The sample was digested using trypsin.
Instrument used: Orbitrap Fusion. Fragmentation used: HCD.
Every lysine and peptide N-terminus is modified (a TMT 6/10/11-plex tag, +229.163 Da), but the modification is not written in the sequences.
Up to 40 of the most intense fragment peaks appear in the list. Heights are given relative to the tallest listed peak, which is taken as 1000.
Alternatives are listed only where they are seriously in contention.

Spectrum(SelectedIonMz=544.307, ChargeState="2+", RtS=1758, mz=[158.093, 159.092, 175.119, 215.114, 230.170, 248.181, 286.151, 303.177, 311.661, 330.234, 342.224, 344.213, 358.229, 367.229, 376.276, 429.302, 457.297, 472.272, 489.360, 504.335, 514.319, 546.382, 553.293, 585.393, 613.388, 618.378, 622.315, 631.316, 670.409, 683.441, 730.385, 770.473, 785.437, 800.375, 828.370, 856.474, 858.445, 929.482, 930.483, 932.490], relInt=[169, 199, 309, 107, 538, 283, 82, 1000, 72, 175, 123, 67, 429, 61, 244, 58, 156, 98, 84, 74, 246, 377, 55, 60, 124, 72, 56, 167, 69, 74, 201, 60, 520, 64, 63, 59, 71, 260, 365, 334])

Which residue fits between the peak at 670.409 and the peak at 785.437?
Difference 115.028, in line with aspartate (D) (residue mass 115.027).

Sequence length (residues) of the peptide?
9 residues in total.

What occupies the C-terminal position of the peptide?
Arginine, R.

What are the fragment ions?
158.09 [y1-NH3+], 175.12 [y1+], 215.11 [y2-NH3+], 230.17 [intact tag], 286.15 [y3-NH3+], 303.18 [y3+], 330.23 [a1+], 358.23 [b1+], 429.30 [a2+], 457.30 [b2+], 514.32 [b3+], 585.39 [a4+], 613.39 [b4+], 631.32 [y7+], 670.41 [b5+], 730.39 [y8+], 785.44 [b6+], 856.47 [b7+]

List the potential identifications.
  QVGVGDAGR, 0.99

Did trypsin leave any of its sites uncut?
No.

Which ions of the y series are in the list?
y1, y3, y7 and y8.

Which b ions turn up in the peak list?
b1, b2, b3, b4, b5, b6 and b7.

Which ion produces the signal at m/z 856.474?
The peak at m/z 856.474 is b7+: the first 7 residues (QVGVGDA), charge 1+.